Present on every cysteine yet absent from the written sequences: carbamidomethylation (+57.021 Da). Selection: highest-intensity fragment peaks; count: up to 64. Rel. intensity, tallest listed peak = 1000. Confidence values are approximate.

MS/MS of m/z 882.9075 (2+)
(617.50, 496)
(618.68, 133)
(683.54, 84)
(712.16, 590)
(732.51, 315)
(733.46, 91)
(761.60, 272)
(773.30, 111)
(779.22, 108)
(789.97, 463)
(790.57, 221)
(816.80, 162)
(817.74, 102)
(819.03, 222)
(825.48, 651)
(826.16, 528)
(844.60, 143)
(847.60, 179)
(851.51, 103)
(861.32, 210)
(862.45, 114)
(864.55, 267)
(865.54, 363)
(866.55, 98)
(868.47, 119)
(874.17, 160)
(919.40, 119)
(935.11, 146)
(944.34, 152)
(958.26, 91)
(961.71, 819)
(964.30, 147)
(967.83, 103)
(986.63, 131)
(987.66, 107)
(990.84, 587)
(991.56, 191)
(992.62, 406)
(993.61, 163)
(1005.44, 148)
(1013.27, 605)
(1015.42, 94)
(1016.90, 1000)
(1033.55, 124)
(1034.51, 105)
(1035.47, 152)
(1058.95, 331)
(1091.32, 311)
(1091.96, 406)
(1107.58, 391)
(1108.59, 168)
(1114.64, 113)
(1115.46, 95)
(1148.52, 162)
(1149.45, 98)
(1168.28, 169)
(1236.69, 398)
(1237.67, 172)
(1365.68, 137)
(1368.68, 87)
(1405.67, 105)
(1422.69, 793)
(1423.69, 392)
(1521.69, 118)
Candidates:
1) DAGVGEEDLFDMNKPK (confident, 99%)
Precursor error: -1.8 ppm
Backbone bonds with an ion: 10 of 15
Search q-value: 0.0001
Protein match: ATP-dependent Clp protease proteolytic subunit (CHLRE_14g619100v5, A0A2K3CXW8)
Position in protein: 390-405
Species: Chlamydomonas reinhardtii
Precursor neutral mass: 1763.800 Da
Stretches of unproven order: G3-V4, L9-F10, M12-K14, P15-K16
What each peak is:
y5 617.50
y5 iso1 618.68
y11 2+ 683.54
y12 2+ 712.16
y6 732.51
y6 iso1 733.46
y13 2+ or b14 2+ 761.60
b8 773.30
y14 2+ 789.97
y15 2+ 825.48
b9-H2O 868.47
parent-H2O 2+ 874.17
y8 992.62
y8 iso1 993.61
b10-H2O 1015.42
b10 1033.55
y9 1107.58
y9 iso1 1108.59
b11 1148.52
b11 iso1 1149.45
y10 1236.69
y10 iso1 1237.67
y11 1365.68
y12-NH3 1405.67
y12 1422.69
y12 iso1 1423.69
b14 1521.69

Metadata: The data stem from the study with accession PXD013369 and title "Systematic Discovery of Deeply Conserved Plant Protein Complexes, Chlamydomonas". The biological material was derived from Chlamydomonas reinhardtii. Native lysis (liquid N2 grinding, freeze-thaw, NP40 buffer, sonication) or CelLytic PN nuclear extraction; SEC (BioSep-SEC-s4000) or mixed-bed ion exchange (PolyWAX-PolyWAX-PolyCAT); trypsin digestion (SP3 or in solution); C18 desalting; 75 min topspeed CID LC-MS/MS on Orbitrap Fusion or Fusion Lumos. Recorded for this sample: run type: fraction series; material: whole cells; fraction: 50. Cleaved with trypsin. Dissociation method: CID. The fragment scans are low resolution (about ±0.5 m/z).